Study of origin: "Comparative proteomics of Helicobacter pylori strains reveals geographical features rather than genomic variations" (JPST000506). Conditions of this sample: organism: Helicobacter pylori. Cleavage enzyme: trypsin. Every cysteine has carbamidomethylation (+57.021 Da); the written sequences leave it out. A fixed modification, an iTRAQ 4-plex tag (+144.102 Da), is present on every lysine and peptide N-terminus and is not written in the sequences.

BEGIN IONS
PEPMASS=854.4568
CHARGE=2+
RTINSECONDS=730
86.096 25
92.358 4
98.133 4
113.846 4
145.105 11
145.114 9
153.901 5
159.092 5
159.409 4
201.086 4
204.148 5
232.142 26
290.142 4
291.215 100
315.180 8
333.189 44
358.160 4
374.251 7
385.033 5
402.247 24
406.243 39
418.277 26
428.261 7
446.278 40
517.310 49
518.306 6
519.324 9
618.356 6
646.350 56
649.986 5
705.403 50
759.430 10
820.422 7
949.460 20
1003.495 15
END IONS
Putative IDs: {"STLAEIEDWLDK": "secure"}
Molecular formula: C71[13C]6H122N16[15N]2O25; Precursor error: +1.2 ppm; Share of listed intensity explained: 86%; Backbone bonds with an ion: 11 of 11
Peak identities:
ion	m/z
imm(L/I)	86.10
imm(W)	159.09
AE internal	201.09
a1	204.15
b1	232.14
y1	291.22
b2-H2O	315.18
b2	333.19
IED internal	358.16
y2	406.24
a3	418.28
b3-H2O	428.26
b3	446.28
b4	517.31
y3	519.32
a5	618.36
b5	646.35
y4	705.40
b6	759.43
y5	820.42
y6	949.46
b8	1003.50